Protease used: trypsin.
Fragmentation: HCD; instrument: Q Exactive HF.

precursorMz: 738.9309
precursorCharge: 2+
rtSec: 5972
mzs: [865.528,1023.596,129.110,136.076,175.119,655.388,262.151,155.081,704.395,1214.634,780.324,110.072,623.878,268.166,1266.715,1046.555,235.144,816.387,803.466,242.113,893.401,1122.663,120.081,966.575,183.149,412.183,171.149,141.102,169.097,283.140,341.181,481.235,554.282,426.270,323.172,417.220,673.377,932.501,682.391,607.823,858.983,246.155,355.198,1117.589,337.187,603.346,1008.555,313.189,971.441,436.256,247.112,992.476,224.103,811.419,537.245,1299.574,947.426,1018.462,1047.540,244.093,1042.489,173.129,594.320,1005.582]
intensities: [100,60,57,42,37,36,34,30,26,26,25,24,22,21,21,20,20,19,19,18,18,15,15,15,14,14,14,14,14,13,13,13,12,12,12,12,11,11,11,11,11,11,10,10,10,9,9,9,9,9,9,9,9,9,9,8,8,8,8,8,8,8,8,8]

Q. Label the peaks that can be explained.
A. 175.12: y1, 183.15: a2, 224.10: internal-PGS-H2O, 242.11: internal-PGS, 268.17: b3, 337.19: b4-H2O, 341.18: internal-PGSV, 355.20: b4, 436.26: b5-H2O, 594.32: b7-H2O, 655.39: y6, 673.38: y14-H2O²⁺, 682.39: y14²⁺, 865.53: y8, 966.58: y9, 1005.58: y10-H2O, 1023.60: y10, 1122.66: y11, 1266.72: y13

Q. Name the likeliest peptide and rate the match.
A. LPGSVGTPLPGVQVR, 99%
Looks chimeric with: VYPANEVTLLDSR (2+, m/z 738.89): 262.15: y2, 603.35: y5, 704.40: y6, 803.47: y7, 932.50: y8, 1046.56: y9, 1117.59: y10, 1214.63: y11